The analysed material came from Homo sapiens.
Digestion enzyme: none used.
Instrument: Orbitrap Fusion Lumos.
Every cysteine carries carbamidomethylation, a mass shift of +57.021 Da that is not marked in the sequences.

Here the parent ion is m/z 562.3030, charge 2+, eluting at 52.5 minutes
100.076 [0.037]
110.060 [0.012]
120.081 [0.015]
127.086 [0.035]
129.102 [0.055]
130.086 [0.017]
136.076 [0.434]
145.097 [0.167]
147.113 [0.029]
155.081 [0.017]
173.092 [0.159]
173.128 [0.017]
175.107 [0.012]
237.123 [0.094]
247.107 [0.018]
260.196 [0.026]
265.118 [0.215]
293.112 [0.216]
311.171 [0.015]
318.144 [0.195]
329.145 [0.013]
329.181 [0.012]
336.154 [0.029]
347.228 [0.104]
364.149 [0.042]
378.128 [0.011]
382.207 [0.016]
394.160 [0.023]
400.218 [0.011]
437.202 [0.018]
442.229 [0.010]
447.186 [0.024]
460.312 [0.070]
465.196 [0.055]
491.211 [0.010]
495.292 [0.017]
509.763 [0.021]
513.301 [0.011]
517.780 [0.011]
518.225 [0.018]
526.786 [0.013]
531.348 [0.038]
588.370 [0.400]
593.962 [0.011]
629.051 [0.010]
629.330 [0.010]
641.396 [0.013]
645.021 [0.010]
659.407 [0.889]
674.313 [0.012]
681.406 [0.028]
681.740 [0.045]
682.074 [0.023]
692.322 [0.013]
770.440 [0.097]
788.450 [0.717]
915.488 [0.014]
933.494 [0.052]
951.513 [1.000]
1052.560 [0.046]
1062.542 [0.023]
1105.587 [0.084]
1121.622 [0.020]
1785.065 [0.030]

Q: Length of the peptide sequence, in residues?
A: Its length is 11 residues.

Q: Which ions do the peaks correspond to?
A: 147.113 (y(1)); 260.196 (y(2)); 347.228 (y(3)); 460.312 (y(4)); 531.348 (y(5)); 588.370 (y(6)); 659.407 (y(7)); 788.450 (y(8)); 951.513 (y(9)); 1052.560 (y(10)); 526.786 (y(10)++); 173.092 (b(2)); 336.154 (b(3)); 465.196 (b(4)); 129.102 (y(1)-H2O); 130.086 (y(1)-NH3); 641.396 (y(7)-H2O); 770.440 (y(8)-H2O); 933.494 (y(9)-H2O); 517.780 (y(10)-H2O++); 155.081 (b(2)-H2O); 318.144 (b(3)-H2O); 447.186 (b(4)-H2O); 518.225 (b(5)-H2O); 145.097 (a(2)); 437.202 (a(4)); 237.123 (internal-TY-CO); 247.107 (internal-TY-H2O); 265.118 (internal-TY); 293.112 (internal-YE); 329.145 (internal-EAGA); 329.181 (internal-GALS); 364.149 (internal-YEA); 394.160 (internal-TYE); 136.076 (Y immonium)

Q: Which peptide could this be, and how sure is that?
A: ATYEAGALSLK - 0.99

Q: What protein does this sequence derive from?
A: Alsin (ALS2, Q96Q42), residues 409 to 419.